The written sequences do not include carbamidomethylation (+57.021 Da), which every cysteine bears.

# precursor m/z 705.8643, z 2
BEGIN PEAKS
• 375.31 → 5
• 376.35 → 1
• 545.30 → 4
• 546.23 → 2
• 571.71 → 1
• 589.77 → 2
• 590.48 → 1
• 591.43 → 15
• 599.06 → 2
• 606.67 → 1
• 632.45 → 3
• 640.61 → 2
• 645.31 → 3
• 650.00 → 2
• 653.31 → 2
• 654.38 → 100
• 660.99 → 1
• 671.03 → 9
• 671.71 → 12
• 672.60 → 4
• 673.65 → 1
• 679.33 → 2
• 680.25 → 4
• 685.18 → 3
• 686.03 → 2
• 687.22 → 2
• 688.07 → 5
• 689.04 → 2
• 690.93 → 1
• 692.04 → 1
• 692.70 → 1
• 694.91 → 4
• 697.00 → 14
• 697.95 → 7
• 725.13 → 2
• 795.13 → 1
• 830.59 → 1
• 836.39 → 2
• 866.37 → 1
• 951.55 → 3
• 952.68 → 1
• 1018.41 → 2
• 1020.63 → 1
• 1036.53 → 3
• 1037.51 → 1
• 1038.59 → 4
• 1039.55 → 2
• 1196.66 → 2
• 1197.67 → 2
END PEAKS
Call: LTGTSDQYGITVR
Match probability: 99%
Formula: C60H99N17O22
Cleavages seen: 5 of 12
Stretches of unproven order: L1-T2, G3-T4, D6-Y8, G9-I10, T11-R13
Assigned peaks:
- y3, 375.31
- y3 M+1, 376.35
- y5, 545.30
- y11++, 599.06
- prec-H2O++, 697.00
- y8, 951.55
- y8 M+1, 952.68
- b10, 1036.53
- b10 M+1, 1037.51
- y9, 1038.59
- y9 M+1, 1039.55
- y11, 1196.66
- y11 M+1, 1197.67

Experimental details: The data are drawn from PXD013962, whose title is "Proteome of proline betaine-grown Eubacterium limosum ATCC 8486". In terms of species, the sample is from Eubacterium limosum. Recorded for this sample: strain: ATCC 8486; material: cells; medium: defined medium with 50 mM proline betaine; treatment: growth substrate proline betaine. The peptides result from digestion with trypsin. The instrument in this experiment was Orbitrap Fusion. The fragment scans are low resolution (about ±0.5 m/z).